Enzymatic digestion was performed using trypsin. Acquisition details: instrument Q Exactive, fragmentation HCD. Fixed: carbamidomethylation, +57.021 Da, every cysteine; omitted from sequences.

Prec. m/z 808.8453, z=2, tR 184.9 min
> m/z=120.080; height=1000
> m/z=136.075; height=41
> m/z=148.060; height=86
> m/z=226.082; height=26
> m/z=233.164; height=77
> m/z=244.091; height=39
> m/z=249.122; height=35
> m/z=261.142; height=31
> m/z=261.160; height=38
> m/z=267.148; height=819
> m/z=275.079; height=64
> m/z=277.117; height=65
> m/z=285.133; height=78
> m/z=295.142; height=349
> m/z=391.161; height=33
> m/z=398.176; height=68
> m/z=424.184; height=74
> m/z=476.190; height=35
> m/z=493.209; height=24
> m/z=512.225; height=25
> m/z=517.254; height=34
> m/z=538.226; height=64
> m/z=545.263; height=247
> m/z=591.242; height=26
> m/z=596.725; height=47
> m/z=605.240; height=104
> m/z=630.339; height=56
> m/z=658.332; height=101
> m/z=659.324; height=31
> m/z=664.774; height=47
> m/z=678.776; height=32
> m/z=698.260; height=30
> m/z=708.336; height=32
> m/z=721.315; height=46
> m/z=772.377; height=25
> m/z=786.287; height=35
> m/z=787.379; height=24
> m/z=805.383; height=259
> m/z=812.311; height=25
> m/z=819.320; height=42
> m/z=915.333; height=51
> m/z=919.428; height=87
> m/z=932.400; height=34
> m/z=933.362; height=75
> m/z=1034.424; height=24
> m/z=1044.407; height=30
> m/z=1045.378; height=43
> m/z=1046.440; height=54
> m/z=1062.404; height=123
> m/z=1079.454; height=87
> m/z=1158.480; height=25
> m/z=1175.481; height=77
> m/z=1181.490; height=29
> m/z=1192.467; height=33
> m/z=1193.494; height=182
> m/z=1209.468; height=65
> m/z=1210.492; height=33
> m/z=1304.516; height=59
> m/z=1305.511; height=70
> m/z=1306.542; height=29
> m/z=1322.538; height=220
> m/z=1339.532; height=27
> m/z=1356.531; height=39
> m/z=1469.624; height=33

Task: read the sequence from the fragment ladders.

With a charge of 2+, the precursor at m/z 808.8453 amounts to 1615.676 Da as a neutral molecule.

For the y series, read from the C-terminus and start from water plus a proton (19.018):
y1 148.060: +129.042 = E
y2 261.142: +113.082 = L/I
y4 545.263: +284.121 = possibly F + H (order not shown)
y5 708.336: +163.073 = Y
y6 805.383: +97.047 = P
y7 919.428: +114.045 = N
y8 1079.454: +160.026 = C(+57.02)
y9 1193.494: +114.040 = N
y10 1322.538: +129.044 = E
From the final y ion to the full peptide (MH+): 294.15 = a mass that would fit F + F

The b series is read from the N-terminus and starts from a proton (1.007):
b2 295.142: +294.135 = a mass that would fit F + F
b3 424.184: +129.042 = E
b4 538.226: +114.042 = N
b5 698.260: +160.034 = C(+57.02)
b6 812.311: +114.051 = N
b(n) 1209.468: +397.157 = an open gap
b(n) 1356.531: +147.063 = F
b(n) 1469.624: +113.093 = L/I
From the end of the b ladder to the whole peptide (MH+, less water): 129.05 = E

Given the precursor mass, the b ion at 1209.468 and the y ion at 545.263 break bonds that are 137.04 apart: H

Result: <gap 294.135>ENCNPYHFLE, incomplete where a mass is shown. Each L may be isoleucine.

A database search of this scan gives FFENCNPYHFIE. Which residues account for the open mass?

294.135 = FF (calculated 294.137)
Total: 1615.677 Da calculated, 1615.676 Da from the precursor.

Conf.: 99%
Fragment ions: 120.080 imm(F); 267.148 a2; 295.142 b2; 805.383 y6; 545.263 y4; 1322.538 y10; 1193.494 y9; 605.240 b9++; 658.332 internal PYHFI; 919.428 y7; 1079.454 y8; 148.060 y1; 285.133 internal HF; 1175.481 y9-H2O; 233.164 internal FI-CO; 424.184 b3; 1305.511 y10-NH3; 277.117 internal FE; 1209.468 b9; 275.079 internal NC; 538.226 b4; 1304.516 y10-H2O; 596.725 b9-NH3++; 136.075 imm(Y); 1356.531 b10; 244.091 internal EN; 261.160 internal FI; 249.122 internal FE-CO; 1469.624 b11; 391.161 internal FEN; 678.776 b10++; 708.336 y5; 261.142 y2; 698.260 b5; 1339.532 b10-NH3; 226.082 internal EN-H2O; 512.225 internal NPYH; 812.311 b6; 787.379 y6-H2O